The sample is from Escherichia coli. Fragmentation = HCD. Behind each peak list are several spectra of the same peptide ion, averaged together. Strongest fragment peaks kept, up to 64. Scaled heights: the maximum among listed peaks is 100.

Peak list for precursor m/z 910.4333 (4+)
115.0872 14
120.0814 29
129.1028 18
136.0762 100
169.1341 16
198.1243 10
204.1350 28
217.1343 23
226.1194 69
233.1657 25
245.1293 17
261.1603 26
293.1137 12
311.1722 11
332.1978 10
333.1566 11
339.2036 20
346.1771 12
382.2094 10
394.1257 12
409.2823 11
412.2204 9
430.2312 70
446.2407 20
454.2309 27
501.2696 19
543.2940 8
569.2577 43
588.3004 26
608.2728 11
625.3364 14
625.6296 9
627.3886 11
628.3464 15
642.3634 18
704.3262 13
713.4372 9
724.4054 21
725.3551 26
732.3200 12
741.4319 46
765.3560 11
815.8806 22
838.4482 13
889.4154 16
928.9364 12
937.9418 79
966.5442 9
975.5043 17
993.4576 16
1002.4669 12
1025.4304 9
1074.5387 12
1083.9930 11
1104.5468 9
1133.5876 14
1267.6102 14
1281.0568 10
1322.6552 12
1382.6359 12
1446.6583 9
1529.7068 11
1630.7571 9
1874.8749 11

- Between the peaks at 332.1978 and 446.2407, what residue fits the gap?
  It works out to 114.0429, which fits asparagine (N) (residue mass 114.0429).

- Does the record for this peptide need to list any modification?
  No, nothing to report.

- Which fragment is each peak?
  Y immonium	136.0762
y16++	937.9418
y4	430.2312
int PQ	226.1194
b7	741.4319
int PQIDD	569.2577
F immonium	120.0814
y2	204.1350
int PQID	454.2309
y6	588.3004
y7	725.3551
b2	261.1603
a2	233.1657
int PF-CO	217.1343
y14++	815.8806
b7-NH3	724.4054
b4	446.2407
int PQI	339.2036
y5	501.2696
y1-H2O	129.1028
b6	642.3634
y9	975.5043
int PF	245.1293
y17-H2O++	993.4576
y15++	889.4154
y11	1267.6102
b6-NH3	625.3364
y8	838.4482
y12	1382.6359
int DDY	394.1257
int PFT	346.1771
y17++	1002.4669
y16-H2O++	928.9364
int YE	293.1137
int PQIDDY	732.3200
int PFTFD	608.2728
y18++	1083.9930
y13++	765.3560
int NPV	311.1722
y13	1529.7068
y16	1874.8749
int FAN	333.1566
int PQ-CO	198.1243
b3	332.1978
int ANPV	382.2094
y10	1104.5468
b9	966.5442
y16+++	625.6296
y4-H2O	412.2204
y14	1630.7571
a7	713.4372
b5	543.2940

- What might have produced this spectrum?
  IFANPVVPQIDDYYEPFTFDYEHLHSAPEGK (prob. 99%)